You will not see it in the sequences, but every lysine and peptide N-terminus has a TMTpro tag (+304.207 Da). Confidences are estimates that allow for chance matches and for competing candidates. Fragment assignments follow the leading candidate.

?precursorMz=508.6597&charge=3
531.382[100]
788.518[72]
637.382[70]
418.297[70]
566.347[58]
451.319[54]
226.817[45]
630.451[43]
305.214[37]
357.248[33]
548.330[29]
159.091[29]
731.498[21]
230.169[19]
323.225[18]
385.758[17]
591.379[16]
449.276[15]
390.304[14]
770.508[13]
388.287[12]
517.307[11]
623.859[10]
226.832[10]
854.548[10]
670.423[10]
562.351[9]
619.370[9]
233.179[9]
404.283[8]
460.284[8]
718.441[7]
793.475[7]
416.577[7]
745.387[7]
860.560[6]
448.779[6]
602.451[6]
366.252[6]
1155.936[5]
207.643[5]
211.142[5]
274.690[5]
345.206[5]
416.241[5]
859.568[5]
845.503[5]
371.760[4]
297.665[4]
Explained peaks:
451.319 y_1+ +K
566.347 y_2+ +S[+27.9949]
637.382 y_3+ +A
793.475 y_5+ +GV
418.297 b_1+ +I
531.382 b_2+ +L
630.451 b_3+ +V
731.498 b_4+ +T
788.518 b_5+ +G
619.370 y_3-H2O+
718.441 y_4-H2O+
770.508 b_5-H2O+
390.304 a_1+
602.451 a_3+
305.214 whole tag
Proposed sequence: ILVTGVAS[+27.9949]K, good
Precursor error: -0.5 ppm; Explained intensity: 59%; Cleavages seen: 8 of 8; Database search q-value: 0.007; Precursor neutral mass: 1522.957 Da

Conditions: The protease used was trypsin. Which instrument? Orbitrap Fusion Lumos.